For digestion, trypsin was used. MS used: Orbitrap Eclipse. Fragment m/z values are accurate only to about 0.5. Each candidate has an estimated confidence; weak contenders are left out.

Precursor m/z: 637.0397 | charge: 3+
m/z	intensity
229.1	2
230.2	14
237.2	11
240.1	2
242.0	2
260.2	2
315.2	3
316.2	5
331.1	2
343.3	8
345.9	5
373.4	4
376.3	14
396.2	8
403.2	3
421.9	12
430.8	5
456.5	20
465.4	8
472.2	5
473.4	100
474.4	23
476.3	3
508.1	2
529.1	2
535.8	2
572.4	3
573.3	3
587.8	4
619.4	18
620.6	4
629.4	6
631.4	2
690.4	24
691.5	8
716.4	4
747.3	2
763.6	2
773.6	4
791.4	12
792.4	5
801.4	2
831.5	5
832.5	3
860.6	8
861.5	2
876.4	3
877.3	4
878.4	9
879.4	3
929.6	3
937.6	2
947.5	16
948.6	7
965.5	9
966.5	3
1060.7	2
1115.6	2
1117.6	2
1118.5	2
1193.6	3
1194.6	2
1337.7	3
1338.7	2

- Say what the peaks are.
  376.3 y1
473.4 y2
237.2 y2(2+)
572.4 y3
629.4 y4
716.4 y5
831.5 y6
343.3 b1
456.5 b2
619.4 b3
690.4 b4
791.4 b5
396.2 b5(2+)
878.4 b6
965.5 b7
1193.6 b9
1337.7 b11
773.6 b5-H2O
860.6 b6-H2O
947.5 b7-H2O
1060.7 b8-H2O
474.4 y2 13C
620.6 b3 13C
691.5 b4 13C
792.4 b5 13C
832.5 y6 13C
861.5 b6-H2O 13C
879.4 b6 13C
948.6 b7-H2O 13C
966.5 b7 13C
1194.6 b9 13C
1338.7 b11 13C

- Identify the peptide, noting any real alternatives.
  [+229.1629]-LIYATSSLDSGVPK[+229.1629]
Est. probability: 99%

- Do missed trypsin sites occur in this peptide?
  Count: 0.

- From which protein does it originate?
  Immunoglobulin kappa chain variable 9-120 (Igkv9-120, P01639), residues 69 to 82; number of other genes with the same peptide: 1.

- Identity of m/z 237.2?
  You are looking at y2(2+) at m/z 237.2, which corresponds to the last 2 residues (PK), charge 2+.

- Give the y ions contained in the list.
  y1, y2, y3, y4, y5 and y6.